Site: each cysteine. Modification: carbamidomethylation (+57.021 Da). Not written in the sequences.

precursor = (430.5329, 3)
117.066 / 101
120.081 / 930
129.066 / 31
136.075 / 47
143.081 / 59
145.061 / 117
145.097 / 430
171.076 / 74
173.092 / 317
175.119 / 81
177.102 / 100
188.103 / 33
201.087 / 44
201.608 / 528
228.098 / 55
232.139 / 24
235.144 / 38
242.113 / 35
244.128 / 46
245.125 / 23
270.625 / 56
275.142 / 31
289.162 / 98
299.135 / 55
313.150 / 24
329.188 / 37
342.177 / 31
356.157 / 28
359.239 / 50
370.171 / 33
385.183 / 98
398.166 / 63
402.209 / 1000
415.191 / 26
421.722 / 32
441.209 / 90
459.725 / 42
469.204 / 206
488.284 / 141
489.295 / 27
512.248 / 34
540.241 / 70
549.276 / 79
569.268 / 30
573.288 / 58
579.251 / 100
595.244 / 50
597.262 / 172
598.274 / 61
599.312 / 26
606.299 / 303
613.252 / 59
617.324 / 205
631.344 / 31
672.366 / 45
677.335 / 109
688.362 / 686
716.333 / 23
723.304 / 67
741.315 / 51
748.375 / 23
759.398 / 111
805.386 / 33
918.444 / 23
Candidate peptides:
- GSP[Oxidation]GGP[Oxidation]GAAGFP[Oxidation]GGR (confidence 0.50)
Peak labels: 117.066 -> a2, 120.081 -> Imm-F, 129.066 -> GA internal, 143.081 -> AA internal, 145.061 -> b2, 171.076 -> P[Oxidation]G internal, 173.092 -> SP[Oxidation]-CO internal, 175.119 -> y1, 201.087 -> SP[Oxidation] internal, 201.608 -> y4^2, 228.098 -> P[Oxidation]GG internal, 232.139 -> y2, 242.113 -> P[Oxidation]GA internal, 275.142 -> y5^2, 289.162 -> y3, 299.135 -> GP[Oxidation]GA internal, 313.150 -> P[Oxidation]GAA internal, 370.171 -> P[Oxidation]GAAG internal, 385.183 -> y4-NH3, 398.166 -> P[Oxidation]GGP[Oxidation]G internal, 402.209 -> y4, 459.725 -> y10^2, 469.204 -> P[Oxidation]GGP[Oxidation]GA internal, 549.276 -> y5, 595.244 -> b8-H2O, 606.299 -> y6, 613.252 -> b8, 677.335 -> y7, 723.304 -> b10-H2O, 741.315 -> b10, 748.375 -> y8, 918.444 -> y10

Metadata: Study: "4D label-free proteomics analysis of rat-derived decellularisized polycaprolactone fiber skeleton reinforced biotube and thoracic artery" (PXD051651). Source organism: Rattus norvegicus. Sample details: material: decellularized polycaprolactone fiber reinforced biotube. The proteins underwent trypsin digestion. Mass spectrometer: Orbitrap Fusion. Fragmentation method: HCD.